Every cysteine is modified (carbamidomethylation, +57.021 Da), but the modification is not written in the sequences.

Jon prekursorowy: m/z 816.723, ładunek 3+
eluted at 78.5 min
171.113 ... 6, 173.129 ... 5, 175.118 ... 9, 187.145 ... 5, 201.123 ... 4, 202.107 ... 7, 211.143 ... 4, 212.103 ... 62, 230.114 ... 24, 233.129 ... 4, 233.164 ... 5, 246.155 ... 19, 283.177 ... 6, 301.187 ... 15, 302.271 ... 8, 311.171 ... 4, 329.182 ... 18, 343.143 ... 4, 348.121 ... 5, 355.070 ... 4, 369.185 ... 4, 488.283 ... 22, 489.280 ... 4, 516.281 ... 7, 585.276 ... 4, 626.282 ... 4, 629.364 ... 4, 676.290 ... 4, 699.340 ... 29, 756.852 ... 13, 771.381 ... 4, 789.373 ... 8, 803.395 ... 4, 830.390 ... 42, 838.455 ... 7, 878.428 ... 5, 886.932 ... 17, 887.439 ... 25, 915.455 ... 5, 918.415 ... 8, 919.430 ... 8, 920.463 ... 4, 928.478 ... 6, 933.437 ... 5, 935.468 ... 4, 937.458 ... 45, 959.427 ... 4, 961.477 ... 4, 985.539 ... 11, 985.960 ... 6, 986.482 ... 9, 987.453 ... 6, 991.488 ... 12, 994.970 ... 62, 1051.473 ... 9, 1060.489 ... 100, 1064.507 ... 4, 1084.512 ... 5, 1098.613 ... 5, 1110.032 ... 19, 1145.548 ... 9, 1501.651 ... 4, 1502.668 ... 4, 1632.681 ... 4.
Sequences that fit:
1) GTAVMDTIFDSYRPYAGDIEAR | secure
Modified residues: none
Chemical formula: C107H162N28O36S
Calculated monoisotopic mass: 2447.1427 Da
Bond coverage: 13 of 21
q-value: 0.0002
Protein match: PBipA, plastid GTPase BipA/TypA (PBipA, D7FV09)
Order not shown by the fragments: G1-T2, S11-R13, P14-D18, I19-E20
Peaks accounted for:
171.113 ... 6 <int AV>, 173.129 ... 5 <?>, 175.118 ... 9 <y1>, 187.145 ... 5 <?>, 201.123 ... 4 <?>, 202.107 ... 7 <?>, 211.143 ... 4 <?>, 212.103 ... 62 <b3-H2O>, 230.114 ... 24 <b3>, 233.129 ... 4 <?>, 233.164 ... 5 <?>, 246.155 ... 19 <y2>, 283.177 ... 6 <?>, 301.187 ... 15 <a4>, 302.271 ... 8 <?>, 311.171 ... 4 <b4-H2O>, 329.182 ... 18 <b4>, 343.143 ... 4 <?>, 348.121 ... 5 <int MDT>, 355.070 ... 4 <?>, 369.185 ... 4 <?>, 488.283 ... 22 <y4>, 489.280 ... 4 <?>, 516.281 ... 7 <?>, 585.276 ... 4 <?>, 626.282 ... 4 <?>, 629.364 ... 4 <?>, 676.290 ... 4 <b7>, 699.340 ... 29 <y12++>, 756.852 ... 13 <y13++>, 771.381 ... 4 <b8-H2O>, 789.373 ... 8 <b8>, 803.395 ... 4 <?>, 830.390 ... 42 <y14++>, 838.455 ... 7 <?>, 878.428 ... 5 <y15-NH3++>, 886.932 ... 17 <y15++>, 887.439 ... 25 <y15++ isotope>, 915.455 ... 5 <?>, 918.415 ... 8 <?>, 919.430 ... 8 <?>, 920.463 ... 4 <?>, 928.478 ... 6 <?>, 933.437 ... 5 <?>, 935.468 ... 4 <?>, 937.458 ... 45 <y16++>, 959.427 ... 4 <?>, 961.477 ... 4 <?>, 985.539 ... 11 <?>, 985.960 ... 6 <y17-H2O++>, 986.482 ... 9 <?>, 987.453 ... 6 <?>, 991.488 ... 12 <y9>, 994.970 ... 62 <y17++>, 1051.473 ... 9 <b10>, 1060.489 ... 100 <y18++>, 1064.507 ... 4 <?>, 1084.512 ... 5 <?>, 1098.613 ... 5 <?>, 1110.032 ... 19 <y19++>, 1145.548 ... 9 <y20++>, 1501.651 ... 4 <?>, 1502.668 ... 4 <?>, 1632.681 ... 4 <?>.

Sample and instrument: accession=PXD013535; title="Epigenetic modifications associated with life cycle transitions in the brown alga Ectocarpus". The sample was sourced from Ectocarpus siliculosus. Sample details: strain: Ec32; material: histones from isolated nuclei; extract: acid-extracted histones, SDS-PAGE gel band, protease digest. Protein digestion was performed with trypsin. The spectra come from Q Exactive HF-X, and fragmentation was by HCD.